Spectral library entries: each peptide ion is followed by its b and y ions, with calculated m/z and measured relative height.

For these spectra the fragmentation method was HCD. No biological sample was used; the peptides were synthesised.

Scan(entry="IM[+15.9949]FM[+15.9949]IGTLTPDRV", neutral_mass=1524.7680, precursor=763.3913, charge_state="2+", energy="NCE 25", productMz=[261.127, 274.187, 389.214, 408.195, 486.267, 555.231, 559.797, 587.315, 633.332, 668.315, 700.399, 704.852, 706.849, 725.336, 801.446, 826.384, 858.468, 939.468, 971.552, 1040.516, 1118.587, 1265.656], i=[5410, 793, 301, 2372, 10000, 3157, 86, 4990, 1416, 2224, 1802, 505, 1105, 528, 1595, 626, 8018, 843, 2668, 1064, 1411, 4343], label=["b2", "y2", "y3", "b3", "y4", "b4", "y10++", "y5", "y11++", "b5", "y6", "b12++", "y12++", "b6", "y7", "b7", "y8", "b8", "y9", "b9", "y10", "y11"])

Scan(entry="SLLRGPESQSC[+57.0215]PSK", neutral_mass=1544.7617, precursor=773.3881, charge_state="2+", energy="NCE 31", productMz=[147.113, 201.123, 234.145, 331.198, 470.309, 484.762, 491.228, 527.330, 528.278, 578.260, 608.293, 616.788, 673.330, 700.335, 706.319, 753.425, 793.351, 840.457, 968.516, 1019.446, 1055.548, 1076.468, 1215.579, 1232.569, 1345.653, 1399.663], i=[1477, 863, 1233, 10000, 1437, 441, 1453, 438, 443, 1498, 293, 306, 581, 190, 335, 2145, 1355, 732, 1711, 422, 1942, 1340, 6411, 200, 203, 736], label=["y1", "b2", "y2", "y3", "b4", "b9++", "y4", "b5", "b10++", "y5", "b11++", "y11++", "y12++", "b13++", "y6", "b7", "y7", "b8", "b9", "y9", "b10", "y10", "b11", "y11", "y12", "b13"])

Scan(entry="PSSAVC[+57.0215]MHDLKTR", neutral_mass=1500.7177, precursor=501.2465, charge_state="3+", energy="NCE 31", productMz=[175.119, 185.092, 272.124, 276.167, 343.161, 385.219, 404.262, 442.230, 450.740, 493.197, 517.346, 530.755, 580.289, 615.808, 632.373, 659.324, 664.310, 702.840, 769.432, 900.472, 1060.503, 1159.571], i=[1353, 1288, 298, 499, 352, 818, 528, 240, 416, 286, 1078, 2034, 2219, 1431, 1733, 6631, 135, 10000, 1647, 826, 1508, 301], label=["y1", "b2", "b3", "y2", "b4", "y6++", "y3", "b5", "y7++", "b9++", "y4", "y8++", "y9++", "y10++", "y5", "y11++", "b12++", "y12++", "y6", "y7", "y8", "y9"])

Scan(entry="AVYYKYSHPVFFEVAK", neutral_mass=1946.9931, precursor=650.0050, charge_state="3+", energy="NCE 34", productMz=[147.113, 171.113, 218.150, 317.218, 334.176, 438.219, 446.261, 468.763, 497.239, 506.748, 537.293, 555.274, 580.809, 604.809, 625.334, 662.340, 678.343, 726.388, 740.398, 751.877, 788.398, 807.919, 816.398, 839.466, 875.430, 889.451, 936.519, 1012.489, 1073.578, 1160.610, 1208.610, 1323.673, 1451.768, 1631.789], i=[7505, 7671, 7700, 4128, 4856, 152, 1913, 4316, 686, 1106, 1068, 581, 652, 1200, 358, 2031, 903, 4617, 9009, 308, 993, 2571, 1217, 2954, 1105, 2394, 10000, 2122, 1195, 1461, 298, 1528, 361, 240], label=["y1", "b2", "y2", "y3", "b3", "b7++", "y4", "y8++", "b4", "b8++", "y9++", "b9++", "y10++", "b10++", "b5", "y11++", "b11++", "y12++", "y6", "b12++", "b6", "y13++", "b13++", "y7", "b7", "y14++", "y8", "b8", "y9", "y10", "b10", "y11", "y12", "b13"])

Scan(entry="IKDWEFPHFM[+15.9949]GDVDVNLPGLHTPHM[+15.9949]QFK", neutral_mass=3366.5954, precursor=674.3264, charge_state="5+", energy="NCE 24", productMz=[147.113, 294.181, 436.889, 474.583, 512.598, 521.250, 543.293, 545.621, 569.275, 577.792, 578.592, 583.963, 606.303, 611.615, 649.630, 654.830, 655.328, 672.335, 687.324, 711.372, 760.337, 768.393, 803.387, 809.872, 817.927, 867.385, 875.441, 916.919, 973.941, 1030.483], i=[95, 91, 2001, 181, 158, 170, 47, 126, 132, 86, 263, 56, 487, 132, 159, 10000, 7373, 70, 234, 550, 602, 1437, 242, 445, 119, 2427, 136, 928, 1785, 272], label=["y1", "y2", "y11+++", "y12+++", "y13+++", "y8++", "b4", "y14+++", "y4", "y9++", "b14+++", "y15+++", "y10++", "b15+++", "b16+++", "y11++", "y17+++", "b5", "b17+++", "y12++", "b12++", "y13++", "y6", "b13++", "y14++", "b14++", "y15++", "b15++", "b16++", "b17++"])

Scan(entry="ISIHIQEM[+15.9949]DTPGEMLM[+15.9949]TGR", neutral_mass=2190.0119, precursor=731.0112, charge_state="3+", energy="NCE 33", productMz=[175.119, 201.123, 232.140, 333.188, 411.229, 451.266, 480.223, 504.236, 542.261, 554.760, 564.350, 592.784, 593.308, 692.409, 724.348, 821.452, 853.391, 910.412, 968.487, 1007.465, 1083.514, 1184.562], i=[1976, 1782, 1232, 1425, 345, 3774, 3208, 8320, 530, 272, 3320, 1304, 3611, 2922, 2983, 2876, 1420, 3867, 1161, 10000, 1956, 1509], label=["y1", "b2", "y2", "y3", "b7++", "b4", "y4", "y9++", "b9++", "y10++", "b5", "b10++", "y5", "b6", "y6", "b7", "y7", "y8", "b8", "y9", "b9", "b10"])

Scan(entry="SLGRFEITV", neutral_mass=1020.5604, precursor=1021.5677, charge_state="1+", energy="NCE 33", productMz=[201.123, 219.134, 258.145, 414.246, 561.314, 690.357, 764.430, 803.441, 821.452, 904.489], i=[3008, 963, 671, 8643, 1283, 10000, 1462, 3279, 2566, 3459], label=["b2", "y2", "b3", "b4", "b5", "b6", "y6", "b7", "y7", "b8"])

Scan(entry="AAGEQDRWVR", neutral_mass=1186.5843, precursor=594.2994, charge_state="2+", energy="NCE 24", productMz=[143.081, 175.119, 274.187, 329.146, 430.230, 460.267, 523.262, 558.781, 572.231, 616.368, 728.332, 914.411, 1013.480], i=[1086, 10000, 529, 707, 4819, 1726, 1575, 394, 6504, 9146, 665, 587, 9219], label=["b2", "y1", "y2", "b4", "y6++", "y3", "y8++", "y9++", "b6", "y4", "b7", "b8", "b9"])

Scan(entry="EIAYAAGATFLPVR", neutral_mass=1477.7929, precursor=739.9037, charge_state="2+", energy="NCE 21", productMz=[175.119, 243.134, 274.187, 314.171, 371.240, 466.272, 477.234, 484.324, 501.790, 548.271, 583.322, 618.840, 619.309, 631.393, 675.382, 676.330, 732.440, 747.367, 803.477, 848.415, 860.499, 931.536, 995.483, 1002.573, 1108.567, 1165.636, 1236.674, 1304.688], i=[466, 2399, 109, 3958, 7075, 91, 2032, 2595, 365, 2727, 983, 1165, 2937, 2325, 73, 874, 4158, 1407, 1991, 751, 10000, 8354, 458, 6343, 1140, 2423, 2208, 86], label=["y1", "b2", "y2", "b3", "y3", "y9++", "b4", "y4", "y10++", "b5", "y11++", "y12++", "b6", "y5", "y13++", "b7", "y6", "b8", "y7", "b9", "y8", "y9", "b10", "y10", "b11", "y11", "y12", "b13"])

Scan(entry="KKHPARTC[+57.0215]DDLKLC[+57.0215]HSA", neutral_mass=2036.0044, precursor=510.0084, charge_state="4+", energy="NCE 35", productMz=[129.102, 177.087, 257.197, 314.146, 394.256, 414.723, 472.237, 474.177, 548.592, 587.261, 594.279, 605.293, 620.982, 661.835, 715.356, 822.385], i=[10000, 2262, 1583, 1460, 762, 2944, 734, 771, 1716, 2357, 4053, 6328, 1914, 1101, 1041, 3960], label=["b2++", "y2", "b2", "y3", "b3", "y7++", "y8++", "y4", "y14+++", "y5", "y15+++", "b10++", "b15+++", "b11++", "y6", "y14++"])

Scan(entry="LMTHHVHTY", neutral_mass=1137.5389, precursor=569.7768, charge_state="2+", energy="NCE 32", productMz=[182.081, 245.132, 283.129, 420.188, 428.716, 447.714, 479.240, 513.235, 519.256, 620.297, 656.315, 719.366, 793.374, 856.425, 894.422], i=[4839, 5151, 10000, 6929, 4827, 5503, 6216, 4829, 2260, 5649, 6987, 6987, 2903, 5200, 7480], label=["y1", "b2", "y2", "y3", "b7++", "y7++", "b8++", "y8++", "y4", "b5", "y5", "b6", "y6", "b7", "y7"])

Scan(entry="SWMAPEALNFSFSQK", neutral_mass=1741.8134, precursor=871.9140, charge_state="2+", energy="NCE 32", productMz=[147.113, 274.119, 275.171, 362.203, 405.159, 476.196, 509.272, 596.304, 634.320, 669.838, 743.372, 857.415, 970.499, 1041.536, 1170.579, 1267.632, 1338.669, 1469.709], i=[377, 10000, 229, 806, 2783, 508, 583, 1251, 1790, 132, 1130, 1396, 939, 1395, 609, 6240, 1405, 753], label=["y1", "b2", "y2", "y3", "b3", "b4", "y4", "y5", "y11++", "y12++", "y6", "y7", "y8", "y9", "y10", "y11", "y12", "y13"])